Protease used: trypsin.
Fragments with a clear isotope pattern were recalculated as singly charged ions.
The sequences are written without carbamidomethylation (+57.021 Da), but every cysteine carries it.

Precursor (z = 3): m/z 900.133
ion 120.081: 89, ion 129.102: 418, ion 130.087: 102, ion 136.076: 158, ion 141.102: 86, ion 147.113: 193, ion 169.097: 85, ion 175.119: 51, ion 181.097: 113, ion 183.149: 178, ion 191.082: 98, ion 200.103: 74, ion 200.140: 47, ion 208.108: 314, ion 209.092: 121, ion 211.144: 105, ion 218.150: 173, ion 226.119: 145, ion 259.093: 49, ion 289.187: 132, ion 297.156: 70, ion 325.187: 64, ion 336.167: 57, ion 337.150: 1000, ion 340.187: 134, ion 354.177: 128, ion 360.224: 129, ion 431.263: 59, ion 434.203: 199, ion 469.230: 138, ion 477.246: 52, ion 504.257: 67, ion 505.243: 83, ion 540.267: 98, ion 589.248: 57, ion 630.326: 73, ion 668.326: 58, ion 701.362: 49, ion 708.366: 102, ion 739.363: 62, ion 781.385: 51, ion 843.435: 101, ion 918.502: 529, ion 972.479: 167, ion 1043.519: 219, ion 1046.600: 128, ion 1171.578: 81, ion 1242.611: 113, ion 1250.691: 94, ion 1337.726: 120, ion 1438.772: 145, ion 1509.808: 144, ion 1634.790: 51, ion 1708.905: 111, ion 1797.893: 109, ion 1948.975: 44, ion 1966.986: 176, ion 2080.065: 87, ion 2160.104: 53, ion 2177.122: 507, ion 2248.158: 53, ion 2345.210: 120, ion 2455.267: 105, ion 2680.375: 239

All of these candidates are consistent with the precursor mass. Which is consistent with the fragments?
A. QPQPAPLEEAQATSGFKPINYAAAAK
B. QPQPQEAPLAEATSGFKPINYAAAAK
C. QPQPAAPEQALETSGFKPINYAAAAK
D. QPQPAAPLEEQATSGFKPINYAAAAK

Option A. Matching the b and y ions to the spectrum gives 20 for A, 16 for B, 16 for C and 17 for D.

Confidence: 0.99
Assignments:
- 120.08: Imm-F
- 129.10: y1-H2O
- 130.09: y1-NH3
- 136.08: Imm-Y
- 141.10: int(PA-CO)
- 147.11: y1
- 169.10: int(PA)
- 183.15: int(PL-CO)
- 200.10: int(AQ)
- 200.14: y2-H2O
- 208.11: b2-H2O
- 209.09: b2-NH3
- 211.14: int(PL)
- 218.15: y2
- 226.12: b2
- 259.09: int(EE)
- 289.19: y3
- 297.16: int(QPA)
- 325.19: int(PIN)
- 336.17: b3-H2O
- 337.15: b3-NH3
- 340.19: int(PLE)
- 354.18: b3
- 360.22: y4
- 431.26: y5
- 434.20: b4-NH3
- 469.23: int(PLEE)
- 504.26: b5-H2O
- 505.24: b5-NH3
- 540.27: int(PLEEA)
- 630.33: int(PINYAA)
- 668.33: int(PLEEAQ)
- 708.37: y7
- 843.44: b8-H2O
- 918.50: y9
- 972.48: b9-H2O
- 1043.52: b10-H2O
- 1046.60: y10
- 1171.58: b11-H2O
- 1242.61: b12-H2O
- 1250.69: y12
- 1337.73: y13
- 1438.77: y14
- 1509.81: y15
- 1634.79: b16-H2O
- 1708.91: y17
- 1948.98: y19-H2O
- 1966.99: y19
- 2080.07: y20
- 2160.10: y21-NH3
- 2177.12: y21
- 2248.16: y22
- 2345.21: y23
- 2455.27: y24-H2O